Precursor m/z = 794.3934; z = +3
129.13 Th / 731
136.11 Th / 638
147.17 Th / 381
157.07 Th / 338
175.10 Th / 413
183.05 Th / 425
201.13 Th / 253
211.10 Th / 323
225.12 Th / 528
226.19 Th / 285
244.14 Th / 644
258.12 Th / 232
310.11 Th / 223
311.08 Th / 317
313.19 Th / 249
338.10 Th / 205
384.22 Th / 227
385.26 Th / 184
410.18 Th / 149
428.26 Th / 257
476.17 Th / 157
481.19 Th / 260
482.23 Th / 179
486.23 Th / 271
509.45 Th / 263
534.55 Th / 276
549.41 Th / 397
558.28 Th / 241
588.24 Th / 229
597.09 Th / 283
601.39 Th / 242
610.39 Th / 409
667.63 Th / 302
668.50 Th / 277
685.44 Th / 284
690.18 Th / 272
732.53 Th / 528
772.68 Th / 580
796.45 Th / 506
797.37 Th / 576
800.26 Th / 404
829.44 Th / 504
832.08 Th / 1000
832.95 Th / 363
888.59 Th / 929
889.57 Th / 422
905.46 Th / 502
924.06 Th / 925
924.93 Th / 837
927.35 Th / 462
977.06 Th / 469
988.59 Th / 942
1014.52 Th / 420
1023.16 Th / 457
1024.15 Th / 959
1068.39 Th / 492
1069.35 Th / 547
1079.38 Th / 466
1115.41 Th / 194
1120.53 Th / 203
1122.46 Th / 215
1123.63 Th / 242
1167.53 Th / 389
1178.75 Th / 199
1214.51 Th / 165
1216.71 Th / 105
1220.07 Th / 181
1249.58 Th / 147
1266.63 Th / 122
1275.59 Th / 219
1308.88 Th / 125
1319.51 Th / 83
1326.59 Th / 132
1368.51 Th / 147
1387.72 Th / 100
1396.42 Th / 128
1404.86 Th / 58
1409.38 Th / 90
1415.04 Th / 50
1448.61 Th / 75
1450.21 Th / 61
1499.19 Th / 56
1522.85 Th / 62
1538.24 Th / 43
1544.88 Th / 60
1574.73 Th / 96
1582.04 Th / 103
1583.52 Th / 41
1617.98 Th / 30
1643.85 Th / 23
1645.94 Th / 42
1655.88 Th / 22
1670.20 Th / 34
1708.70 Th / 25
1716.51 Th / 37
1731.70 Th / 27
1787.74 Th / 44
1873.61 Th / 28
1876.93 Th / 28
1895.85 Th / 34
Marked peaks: y1 at 147.17, y5 at 476.17, y9 at 905.46, y10 at 1068.39, y11 at 1167.53, y12 at 1266.63, y15 at 1582.04, y20(2+) at 1079.38, b2 at 225.12, b3 at 338.10, b7 at 800.26, b9 at 1014.52, b10 at 1115.41, b10(2+) at 558.28, b11 at 1214.51, b15(2+) at 832.08, y1-H2O at 129.13, y6-NH3 at 588.24, y12-NH3 at 1249.58, a3 at 310.11, Imm-Y at 136.11
Assignment: SHLDAIYDVTVVYEGNEKGSGK (confident, 99%)
Chemical formula: C104H161N27O37
Matched intensity: 27%
Bonds covered: 11 of 21
Taxon: Mus musculus
Observed mass: 2380.158 Da

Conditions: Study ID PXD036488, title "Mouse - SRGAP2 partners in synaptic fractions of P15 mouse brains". Sample origin: Mus musculus. Recorded for this sample: strain: Swiss; material: brain synaptic membrane fraction; time: postnatal day 15; extract: co-immunoprecipitation, on-bead tryptic digest. For digestion, trypsin was used. The measurements used Orbitrap Fusion as the mass spectrometer and HCD for fragmentation. Fragment masses are of low resolution, good to about 0.5 m/z.